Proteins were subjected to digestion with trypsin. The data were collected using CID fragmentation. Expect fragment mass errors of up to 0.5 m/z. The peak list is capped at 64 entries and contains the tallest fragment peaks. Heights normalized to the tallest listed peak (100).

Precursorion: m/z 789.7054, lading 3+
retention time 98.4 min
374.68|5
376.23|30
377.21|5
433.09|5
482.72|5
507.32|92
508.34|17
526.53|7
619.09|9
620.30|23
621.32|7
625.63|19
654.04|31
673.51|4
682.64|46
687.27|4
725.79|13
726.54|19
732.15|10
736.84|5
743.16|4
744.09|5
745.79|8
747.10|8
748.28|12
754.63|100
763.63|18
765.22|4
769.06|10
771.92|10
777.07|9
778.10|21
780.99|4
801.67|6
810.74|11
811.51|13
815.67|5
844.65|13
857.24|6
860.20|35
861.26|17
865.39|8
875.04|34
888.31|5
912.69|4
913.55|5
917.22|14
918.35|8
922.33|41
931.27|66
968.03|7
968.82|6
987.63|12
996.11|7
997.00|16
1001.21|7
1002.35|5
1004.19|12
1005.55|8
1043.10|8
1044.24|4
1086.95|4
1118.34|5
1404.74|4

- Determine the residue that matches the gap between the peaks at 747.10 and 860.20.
  Between the peaks lies a gap of 113.10, matching leucine or isoleucine (L/I), for which the residue mass is 113.08.

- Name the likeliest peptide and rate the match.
  [+42.0106]-MDGSGEQLGSGGPTSSEQIMK[+229.1629]
Conf.: 99%

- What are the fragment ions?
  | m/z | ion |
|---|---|
| 754.63 | y13++ |
| 507.32 | y2+ |
| 931.27 | b19++ |
| 682.64 | y11++ |
| 860.20 | b8+ |
| 875.04 | y15++ |
| 654.04 | y10++ |
| 376.23 | y1+ |
| 620.30 | y3+ |
| 508.34 | y2+ iso1 |
| 861.26 | b8+ iso1 |
| 917.22 | b9+ |
| 725.79 | y12++ |
| 1004.19 | b10+ |
| 987.63 | b20-H2O++ |
| 748.28 | y4+ |
| 810.74 | y14++ or b17++ |
| 619.09 | b6+ |
| 918.35 | b9+ iso1 |
| 747.10 | b7+ |
| 865.39 | b18-H2O++ |
| 968.03 | y17++ |
| 621.32 | y3+ iso1 |
| 1118.34 | b12+ |
| 377.21 | y1+ iso1 |
| 482.72 | y6++ |
| 736.84 | b16-H2O++ |
| 433.09 | b4+ |

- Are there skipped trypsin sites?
  The peptide contains none.

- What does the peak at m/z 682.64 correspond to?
  The identity of the m/z 682.64 peak is y11++: the last 11 residues (GGPTSSEQIMK), charge 2+.

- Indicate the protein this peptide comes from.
  Apoptosis regulator BAX (Bax, Q07813), residues 1 to 21 (shared; other genes: 1).

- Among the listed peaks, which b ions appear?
  b4, b6, b7, b8, b9, b10, b12 and b19.